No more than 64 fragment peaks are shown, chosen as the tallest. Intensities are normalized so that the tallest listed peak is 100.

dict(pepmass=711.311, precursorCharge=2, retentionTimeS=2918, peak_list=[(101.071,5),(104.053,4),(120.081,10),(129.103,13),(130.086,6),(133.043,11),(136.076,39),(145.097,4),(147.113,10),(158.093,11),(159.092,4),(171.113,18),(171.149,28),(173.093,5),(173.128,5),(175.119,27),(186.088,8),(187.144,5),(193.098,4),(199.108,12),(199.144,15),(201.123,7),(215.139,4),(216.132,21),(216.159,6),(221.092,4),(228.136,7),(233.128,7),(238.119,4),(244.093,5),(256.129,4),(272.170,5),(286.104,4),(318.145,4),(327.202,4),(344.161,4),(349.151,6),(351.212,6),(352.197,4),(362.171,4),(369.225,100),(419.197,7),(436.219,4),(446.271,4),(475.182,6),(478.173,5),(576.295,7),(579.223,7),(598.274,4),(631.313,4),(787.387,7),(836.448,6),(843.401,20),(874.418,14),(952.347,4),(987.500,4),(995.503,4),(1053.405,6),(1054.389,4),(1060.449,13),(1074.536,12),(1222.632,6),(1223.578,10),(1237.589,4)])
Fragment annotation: 120.081 -> imm(F) | 133.043 -> imm(C(cam)) | 136.076 -> imm(Y) | 158.093 -> y1-NH3 | 171.113 -> a2 | 175.119 -> y1 | 193.098 -> YG-CO internal | 199.108 -> b2 | 221.092 -> YG internal | 272.170 -> y2 | 318.145 -> PYG internal | 344.161 -> b3-H2O | 351.212 -> y3-H2O | 352.197 -> y3-NH3 | 362.171 -> b3 | 369.225 -> y3 | 419.197 -> b4 | 475.182 -> PDFD internal | 478.173 -> PYGC[+57.0215] internal | 579.223 -> b5 | 631.313 -> y5 | 843.401 -> y7 | 1053.405 -> b9 | 1060.449 -> y9
Top candidate: TPYGC[+57.0215]PDFDPPR
Est. probability: 0.99
Modified residues: carbamidomethylation on C5; Share of listed intensity explained: 54%; Bond coverage: 8 of 11; Protein: Mucin-2 (Muc2, Q80Z19); Location: 3809-3820; Specificity: one end was not made by the enzyme; Order taken from the database: T1-P2, P6-D7, F8-D9

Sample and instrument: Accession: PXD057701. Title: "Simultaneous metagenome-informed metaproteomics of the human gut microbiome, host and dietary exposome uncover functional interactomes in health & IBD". Species listed for the study: Homo sapiens and Mus musculus. Enzyme used for proteolysis: trypsin. Frag. method: HCD.